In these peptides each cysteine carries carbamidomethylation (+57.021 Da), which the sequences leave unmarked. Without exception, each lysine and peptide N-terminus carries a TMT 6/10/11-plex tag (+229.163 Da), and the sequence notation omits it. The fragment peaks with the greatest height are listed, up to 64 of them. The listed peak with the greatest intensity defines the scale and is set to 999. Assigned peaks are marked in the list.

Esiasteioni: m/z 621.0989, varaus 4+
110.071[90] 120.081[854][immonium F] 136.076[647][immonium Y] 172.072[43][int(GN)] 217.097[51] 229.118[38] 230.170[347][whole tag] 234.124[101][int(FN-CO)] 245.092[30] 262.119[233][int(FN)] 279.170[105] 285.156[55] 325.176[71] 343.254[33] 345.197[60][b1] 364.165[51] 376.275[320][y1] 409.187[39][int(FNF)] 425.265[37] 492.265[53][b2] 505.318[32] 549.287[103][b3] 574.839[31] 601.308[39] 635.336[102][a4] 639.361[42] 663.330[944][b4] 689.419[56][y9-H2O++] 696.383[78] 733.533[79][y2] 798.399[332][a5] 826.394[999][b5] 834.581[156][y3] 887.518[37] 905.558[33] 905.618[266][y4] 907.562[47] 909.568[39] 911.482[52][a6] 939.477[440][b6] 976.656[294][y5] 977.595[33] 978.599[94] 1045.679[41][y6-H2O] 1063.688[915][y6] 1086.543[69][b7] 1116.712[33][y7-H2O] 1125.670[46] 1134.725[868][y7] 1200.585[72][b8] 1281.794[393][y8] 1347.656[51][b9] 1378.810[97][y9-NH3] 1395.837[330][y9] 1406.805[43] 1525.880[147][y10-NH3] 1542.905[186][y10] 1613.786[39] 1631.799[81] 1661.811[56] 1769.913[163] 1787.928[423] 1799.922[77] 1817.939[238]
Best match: DFGNYLFNFASAATKK
Conf.: 99%
Modified residues: only the fixed ones | Elemental formula: C108[13C]12H180N23[15N]3O30 | Theoretical neutral mass: 2480.3672 Da | Protein match: Synapse-associated protein 1 (SYAP1, Q96A49)

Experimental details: The analysed material came from Homo sapiens. The sample: material: esophageal biopsy; multiplexed: Barrett's esophagus, paired adjacent normal and non-Barrett's control biopsies. Proteolysis was carried out with trypsin. Tandem mass spectra were obtained on Q Exactive HF-X. Fragments with a clear isotope pattern were recalculated as singly charged ions.